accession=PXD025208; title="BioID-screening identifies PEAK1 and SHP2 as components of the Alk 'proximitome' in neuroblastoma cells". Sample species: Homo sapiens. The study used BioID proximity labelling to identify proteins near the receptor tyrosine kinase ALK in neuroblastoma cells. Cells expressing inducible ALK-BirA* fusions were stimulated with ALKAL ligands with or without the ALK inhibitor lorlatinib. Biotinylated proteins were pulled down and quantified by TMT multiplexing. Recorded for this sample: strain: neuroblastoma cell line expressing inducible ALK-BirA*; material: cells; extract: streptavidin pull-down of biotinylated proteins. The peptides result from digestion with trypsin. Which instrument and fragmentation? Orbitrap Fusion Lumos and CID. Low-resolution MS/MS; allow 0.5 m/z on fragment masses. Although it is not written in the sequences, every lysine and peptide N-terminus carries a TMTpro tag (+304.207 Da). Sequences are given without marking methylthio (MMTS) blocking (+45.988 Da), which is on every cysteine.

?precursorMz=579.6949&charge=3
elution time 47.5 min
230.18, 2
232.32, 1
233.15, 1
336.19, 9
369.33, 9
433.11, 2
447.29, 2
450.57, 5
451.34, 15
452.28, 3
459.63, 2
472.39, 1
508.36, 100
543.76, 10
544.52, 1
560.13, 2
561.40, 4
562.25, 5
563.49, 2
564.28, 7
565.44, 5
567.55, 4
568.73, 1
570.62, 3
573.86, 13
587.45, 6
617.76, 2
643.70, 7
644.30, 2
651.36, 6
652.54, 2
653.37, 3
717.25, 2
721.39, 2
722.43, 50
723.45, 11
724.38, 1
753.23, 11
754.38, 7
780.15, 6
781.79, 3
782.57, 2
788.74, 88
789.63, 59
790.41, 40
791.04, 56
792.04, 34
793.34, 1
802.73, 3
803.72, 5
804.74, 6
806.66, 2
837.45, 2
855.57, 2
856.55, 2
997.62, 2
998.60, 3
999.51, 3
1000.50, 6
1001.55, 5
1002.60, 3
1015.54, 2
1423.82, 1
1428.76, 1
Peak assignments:
  451.34 y_1 +K
  564.28 y_2 +L
  651.36 y_3 +S
  722.43 y_4 +A
  837.45 y_5 +D
  1000.50 y_6 +Y
  369.33 b_1(2+) +K
  1015.54 b_3 +YD
  508.36 b_3(2+)
  543.76 b_4(2+) +A
  587.45 b_5(2+) +S
  643.70 b_6(2+) +L
  998.60 b_3-NH3
  573.86 p-H2O(3+)
  452.28 y_1 M+1
  652.54 y_3 M+1
  723.45 y_4 M+1
Candidate peptides:
  KYDASLK (secure, 99%)
Formula: C61[13C]21H136N12[15N]6O21
Theoretical neutral mass: 1736.0654 Da
Mass error: -1.5 ppm
Intensity explained: 38%
Protein: Golgin subfamily B member 1 (GOLGB1, Q14789)
Location: 2760-2766
Taxon: Homo sapiens
Neutral mass: 1736.063 Da
Residues whose order the peaks leave open: none